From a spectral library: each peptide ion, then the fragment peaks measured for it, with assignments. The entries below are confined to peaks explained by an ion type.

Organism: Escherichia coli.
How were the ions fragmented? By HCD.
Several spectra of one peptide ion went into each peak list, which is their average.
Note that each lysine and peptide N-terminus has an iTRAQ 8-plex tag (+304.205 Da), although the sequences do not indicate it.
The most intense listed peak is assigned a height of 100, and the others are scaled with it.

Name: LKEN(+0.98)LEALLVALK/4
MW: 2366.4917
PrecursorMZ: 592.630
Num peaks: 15
102.056 27 imm E
305.212 20 whole tag
418.298 10 b1
425.802 11 b2++
451.319 100 y1
490.325 14 b3++
547.839 56 b4++
564.405 40 y2
604.380 16 b5++
635.443 30 y3
668.903 48 b6++
704.422 88 b7++
734.509 13 y4
760.965 73 b8++
817.508 24 b9++
ID confidence: almost certain, 99%

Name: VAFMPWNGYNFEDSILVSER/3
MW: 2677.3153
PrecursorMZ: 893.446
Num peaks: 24
102.056 12 imm E
104.054 28 imm M
136.077 85 imm Y
159.093 25 imm W
175.121 55 y1
256.147 21 int PW-CO
284.142 23 int PW
305.212 26 whole tag
391.198 40 y3
398.187 18 int PWN
404.282 66 b1
455.209 16 int PWNG
475.320 62 b2
490.267 22 y4
594.396 20 a3
603.354 30 y5
622.391 89 b3
725.439 15 a4
753.432 100 b4
803.472 37 y7
918.497 29 y8
1047.543 27 y9
1194.615 20 y10
1308.658 21 y11
ID confidence: almost certain, 99%

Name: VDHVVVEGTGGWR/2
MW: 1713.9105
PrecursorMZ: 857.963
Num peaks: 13
110.072 22 imm H
175.120 68 y1
305.211 48 whole tag
376.286 26 a1
404.279 90 b1
519.307 100 b2
633.314 35 y6
656.367 38 b3
854.508 20 b5
960.495 50 y9
1059.555 29 y10
1196.621 89 y11
1311.641 55 y12
ID confidence: almost certain, 99%

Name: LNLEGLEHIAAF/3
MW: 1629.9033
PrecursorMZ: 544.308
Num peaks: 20
102.056 31 imm E
110.072 100 imm H
166.088 54 y1
223.157 11 int HI-CO
237.125 9 y2
249.100 8 int EH-H2O
251.152 7 int HI
267.111 15 int EH
305.211 17 whole tag
380.196 8 int LEH
418.296 39 b1
437.218 14 int GLEH
504.346 6 a2
532.340 64 b2
605.843 12 b8++
645.425 15 b3
774.470 5 b4
831.492 10 b5
944.573 5 b6
1073.619 16 b7
ID confidence: almost certain, 99%

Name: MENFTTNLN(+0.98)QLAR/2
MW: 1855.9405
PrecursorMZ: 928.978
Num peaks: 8
175.120 39 y1
305.210 23 whole tag
436.251 23 b1
487.301 100 y4
565.296 15 b2
602.334 18 y5
679.335 13 b3
1421.688 11 y12
ID confidence: almost certain, 98%